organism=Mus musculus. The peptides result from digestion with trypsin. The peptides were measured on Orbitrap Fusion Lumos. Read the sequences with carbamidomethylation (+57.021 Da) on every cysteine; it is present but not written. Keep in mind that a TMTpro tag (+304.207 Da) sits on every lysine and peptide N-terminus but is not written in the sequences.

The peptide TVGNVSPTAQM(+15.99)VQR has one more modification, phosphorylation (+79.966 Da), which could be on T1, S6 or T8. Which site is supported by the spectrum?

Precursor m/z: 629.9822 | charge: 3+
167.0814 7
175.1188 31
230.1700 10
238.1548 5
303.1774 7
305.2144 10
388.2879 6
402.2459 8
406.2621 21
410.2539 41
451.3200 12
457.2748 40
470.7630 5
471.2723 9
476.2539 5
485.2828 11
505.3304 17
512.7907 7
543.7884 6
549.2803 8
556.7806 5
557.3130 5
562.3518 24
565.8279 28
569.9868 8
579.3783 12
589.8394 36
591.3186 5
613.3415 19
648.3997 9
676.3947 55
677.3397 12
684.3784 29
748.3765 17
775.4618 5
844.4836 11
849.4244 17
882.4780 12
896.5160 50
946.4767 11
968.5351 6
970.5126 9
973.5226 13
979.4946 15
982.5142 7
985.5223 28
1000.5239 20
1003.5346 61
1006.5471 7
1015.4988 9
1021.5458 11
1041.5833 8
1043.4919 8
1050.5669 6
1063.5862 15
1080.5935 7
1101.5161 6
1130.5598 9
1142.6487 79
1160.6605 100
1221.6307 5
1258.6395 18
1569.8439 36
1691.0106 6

Position of the modification: S6. Written out: TVGNVS(+79.97)PTAQM(+15.99)VQR. S6, not T8, is consistent with y7+ at 849.4244 and y8+ at 946.4767. The site that agrees with b1+ at 406.2621, b3+ at 562.3518 and b4+ at 676.3947 is S6 and not T1.

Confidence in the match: 99%
Ion assignments:
* 676.3947 = b4+
* 175.1188 = y1+
* 684.3784 = y6-CH4SO+
* 562.3518 = b3+
* 406.2621 = b1+
* 613.3415 = y5-CH4SO+
* 748.3765 = y6+
* 849.4244 = y7+
* 505.3304 = b2+
* 677.3397 = y5+
* 882.4780 = y8-CH4SO+
* 485.2828 = y4-CH4SO+
* 844.4836 = b6-H3PO4+
* 946.4767 = y8+
* 305.2144 = tag ion
* 1015.4988 = y9-H3PO4+
* 648.3997 = a4+
* 402.2459 = y3+
* 549.2803 = y4+
* 303.1774 = y2+
* 775.4618 = b5+